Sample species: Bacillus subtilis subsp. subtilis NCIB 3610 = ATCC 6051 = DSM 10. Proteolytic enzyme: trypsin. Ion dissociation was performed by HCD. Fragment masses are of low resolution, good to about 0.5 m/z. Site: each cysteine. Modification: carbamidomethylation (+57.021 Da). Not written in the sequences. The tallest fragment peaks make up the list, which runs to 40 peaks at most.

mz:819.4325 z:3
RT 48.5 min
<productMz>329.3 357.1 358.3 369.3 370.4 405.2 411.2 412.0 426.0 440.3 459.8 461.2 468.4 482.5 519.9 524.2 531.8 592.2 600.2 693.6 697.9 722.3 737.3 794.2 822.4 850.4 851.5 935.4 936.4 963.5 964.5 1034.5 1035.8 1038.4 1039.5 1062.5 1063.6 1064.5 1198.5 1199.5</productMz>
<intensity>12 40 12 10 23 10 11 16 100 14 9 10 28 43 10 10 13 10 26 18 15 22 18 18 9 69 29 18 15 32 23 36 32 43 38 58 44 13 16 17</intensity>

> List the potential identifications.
{"IGIRPGQQIVPVCPFTTMANEK": "almost certain, 99%"}

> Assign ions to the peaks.
426.0 (b8++), 440.3 (b4), 461.2 (y4), 482.5 (b9++), 519.9 (y9++), 531.8 (b10++), 592.2 (y5), 697.9 (y12++), 722.3 (b7), 794.2 (y7), 822.4 (a8), 850.4 (b8), 851.5 (b8 M+1), 963.5 (b9), 964.5 (b9 M+1), 1034.5 (b19++ or a10), 1038.4 (y9), 1062.5 (b10), 1063.6 (b10 M+1), 1198.5 (y10)

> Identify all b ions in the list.
b4, b7, b8, b9 and b10.

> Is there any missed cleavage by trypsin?
Missed sites: 0.